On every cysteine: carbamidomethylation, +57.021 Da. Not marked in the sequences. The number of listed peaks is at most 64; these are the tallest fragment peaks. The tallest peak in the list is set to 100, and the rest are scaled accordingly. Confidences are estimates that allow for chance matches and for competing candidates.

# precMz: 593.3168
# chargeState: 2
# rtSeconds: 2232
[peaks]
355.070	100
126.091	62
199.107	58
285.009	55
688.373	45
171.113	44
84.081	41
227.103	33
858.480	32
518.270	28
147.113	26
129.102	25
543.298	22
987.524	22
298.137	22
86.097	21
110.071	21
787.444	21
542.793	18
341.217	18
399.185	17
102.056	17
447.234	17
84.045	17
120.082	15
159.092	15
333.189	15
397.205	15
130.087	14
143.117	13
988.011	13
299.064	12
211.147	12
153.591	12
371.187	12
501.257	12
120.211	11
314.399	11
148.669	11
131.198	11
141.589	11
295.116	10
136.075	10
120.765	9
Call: TPEAVK[Acetyl]ANWK
Posterior probability: 99%
Modified residues: acetylation on K6; Molecular formula: C54H84N14O16; Error: +0.1 ppm; Share of listed intensity explained: 61%; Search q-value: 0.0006; Source protein: Peroxisomal multifunctional enzyme type 2 (HSD17B4, P51659); Location: 265-274; Observed mass: 1184.619 Da; Peptide ends: one end was not made by the enzyme; Order taken from the database: none
Fragment ions:
147.113  y1
333.189  y2
447.234  y3
518.270  y4
688.373  y5
787.444  y6
858.480  y7
987.524  y8
542.793  y9++
199.107  b2
399.185  b4
129.102  y1-H2O
130.087  y1-NH3
171.113  a2
298.137  int. PEA
341.217  int. AVK[Acetyl]
397.205  int. PEAV
84.045  imm E-H2O
84.081  imm K-NH3
102.056  imm E
126.091  imm K(ac)-NH3
143.117  imm K(ac)
159.092  imm W
543.298  y9++ isotope

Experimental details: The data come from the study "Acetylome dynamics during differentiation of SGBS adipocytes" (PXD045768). The analysed material came from Homo sapiens. Sample conditions: strain: SGBS; material: differentiating adipocytes (cells); treatment: adipogenic differentiation; extract: acetyl-lysine immunoaffinity enriched peptides. Digestion of the proteins employed trypsin. The mass spectrometer used for acquisition was Q Exactive HF.